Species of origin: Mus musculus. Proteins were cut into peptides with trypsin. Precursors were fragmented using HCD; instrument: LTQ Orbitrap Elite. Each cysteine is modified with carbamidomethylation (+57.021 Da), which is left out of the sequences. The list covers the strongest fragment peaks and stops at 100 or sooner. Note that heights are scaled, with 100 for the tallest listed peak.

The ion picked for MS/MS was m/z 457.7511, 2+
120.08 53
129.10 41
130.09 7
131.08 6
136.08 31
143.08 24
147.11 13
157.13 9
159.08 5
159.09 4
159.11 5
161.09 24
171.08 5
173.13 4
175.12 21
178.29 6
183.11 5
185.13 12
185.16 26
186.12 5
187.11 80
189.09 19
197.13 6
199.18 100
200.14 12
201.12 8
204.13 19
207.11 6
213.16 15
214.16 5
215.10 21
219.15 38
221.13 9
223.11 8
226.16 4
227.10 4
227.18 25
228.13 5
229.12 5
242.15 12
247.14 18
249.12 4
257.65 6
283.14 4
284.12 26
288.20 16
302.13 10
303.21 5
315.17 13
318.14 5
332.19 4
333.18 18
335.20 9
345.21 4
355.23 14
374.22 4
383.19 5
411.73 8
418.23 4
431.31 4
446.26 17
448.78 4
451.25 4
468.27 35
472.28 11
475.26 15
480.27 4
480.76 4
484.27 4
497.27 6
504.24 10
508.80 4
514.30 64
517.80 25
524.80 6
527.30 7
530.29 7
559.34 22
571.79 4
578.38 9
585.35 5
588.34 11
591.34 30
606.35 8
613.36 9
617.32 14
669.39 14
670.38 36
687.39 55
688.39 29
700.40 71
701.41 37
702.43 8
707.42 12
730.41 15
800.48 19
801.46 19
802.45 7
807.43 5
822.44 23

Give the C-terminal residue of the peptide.
Arginine, R.

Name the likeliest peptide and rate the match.
DVSVPELR, very high, 98%

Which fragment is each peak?
y1	175.12
a2	187.11
b2	215.10
y4++	257.65
b3-H2O	284.12
y2	288.20
b3	302.13
b4-H2O	383.19
y4-NH3	497.27
y4	514.30
y5	613.36
y6	700.40

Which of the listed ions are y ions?
y1, y2, y4, y5 and y6.

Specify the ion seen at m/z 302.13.
The ion at m/z 302.13 is b3, corresponding to the first 3 residues (DVS), charge 1+.

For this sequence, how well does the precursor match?
m/z (calc) = 457.7507; error = +0.8 ppm.